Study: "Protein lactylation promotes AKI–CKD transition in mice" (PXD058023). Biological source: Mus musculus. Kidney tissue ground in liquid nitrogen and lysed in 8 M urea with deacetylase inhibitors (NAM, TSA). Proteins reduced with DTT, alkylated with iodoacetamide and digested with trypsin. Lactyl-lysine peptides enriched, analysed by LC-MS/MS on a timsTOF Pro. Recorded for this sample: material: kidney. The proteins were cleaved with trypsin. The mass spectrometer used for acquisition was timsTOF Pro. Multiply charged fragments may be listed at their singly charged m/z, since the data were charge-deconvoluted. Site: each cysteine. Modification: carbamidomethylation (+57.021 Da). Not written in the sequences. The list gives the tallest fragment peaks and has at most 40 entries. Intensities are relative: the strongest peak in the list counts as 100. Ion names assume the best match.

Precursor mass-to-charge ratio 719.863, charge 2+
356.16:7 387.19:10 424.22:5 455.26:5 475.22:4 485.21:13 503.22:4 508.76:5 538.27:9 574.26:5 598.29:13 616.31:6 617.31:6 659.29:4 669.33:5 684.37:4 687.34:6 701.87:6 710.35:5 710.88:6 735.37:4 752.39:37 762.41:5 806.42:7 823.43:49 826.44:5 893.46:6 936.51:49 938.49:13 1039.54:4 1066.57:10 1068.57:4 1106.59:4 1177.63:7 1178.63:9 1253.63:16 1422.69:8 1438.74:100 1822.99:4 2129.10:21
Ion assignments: 424.22 (y3 +YNK); 538.27 (y4 +N); 752.39 (y5 +K[hydroxyisobutyryl]); 823.43 (y6 +A); 936.51 (y7 +L); 1178.63 (y9 +LE); 503.22 (b4); 616.31 (b5 +L); 687.34 (b6 +A); 735.37 (y5-NH3); 806.42 (y6-NH3); 356.16 (b3-H2O); 485.21 (b4-H2O); 598.29 (b5-H2O); 669.33 (b6-H2O); 475.22 (a4)
Peptide: EMLELAK[hydroxyisobutyryl]NYNK (confidence 90%)
PTMs: hydroxyisobutyrylation on K7
Elemental formula: C63H103N15O21S
Monoisotopic mass: 1437.7174 Da
Cleavages seen: 6 of 10
From protein: 26S proteasome non-ATPase regulatory subunit 14 (Psmd14, O35593)
Organism: Mus musculus
Measured neutral mass: 1437.711 Da
Stretches of unproven order: E1-M2, L3-E4, Y9-K11